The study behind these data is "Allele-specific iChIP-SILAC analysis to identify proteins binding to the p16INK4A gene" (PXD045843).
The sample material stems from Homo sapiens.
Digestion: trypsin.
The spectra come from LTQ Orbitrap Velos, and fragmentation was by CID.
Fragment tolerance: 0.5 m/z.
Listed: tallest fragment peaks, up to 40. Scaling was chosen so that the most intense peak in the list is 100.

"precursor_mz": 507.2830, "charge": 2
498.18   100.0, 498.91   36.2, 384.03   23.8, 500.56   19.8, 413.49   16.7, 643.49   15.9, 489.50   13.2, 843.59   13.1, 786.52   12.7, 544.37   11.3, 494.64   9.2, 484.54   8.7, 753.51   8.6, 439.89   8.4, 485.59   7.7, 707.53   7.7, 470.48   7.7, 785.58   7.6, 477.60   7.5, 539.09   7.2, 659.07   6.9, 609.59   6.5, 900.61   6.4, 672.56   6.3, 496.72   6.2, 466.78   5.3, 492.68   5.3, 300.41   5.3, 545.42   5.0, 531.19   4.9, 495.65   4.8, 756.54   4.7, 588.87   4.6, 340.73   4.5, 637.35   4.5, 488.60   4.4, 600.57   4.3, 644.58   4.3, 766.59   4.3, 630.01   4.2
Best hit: LGSLVDEFK[Label:13C(6)]
Estimated confidence: 0.99
Molecular formula: C40[13C]6H74N10O15; Error: -2.2 ppm; Matched intensity: 43%; Cleavages seen: 6 of 8; Protein's organism: Homo sapiens; Observed mass: 1012.551 Da; Stretches of unproven order: D6-E7, F8-K9
Fragment annotation:
y(2): 300.41
y(7)-H2O 2+: 413.49
b(5): 470.48
p-H2O 2+: 498.18
y(4): 544.37
y(4) 13C: 545.42
y(5): 643.49
y(5) 13C: 644.58
y(6): 756.54
y(7): 843.59
y(8): 900.61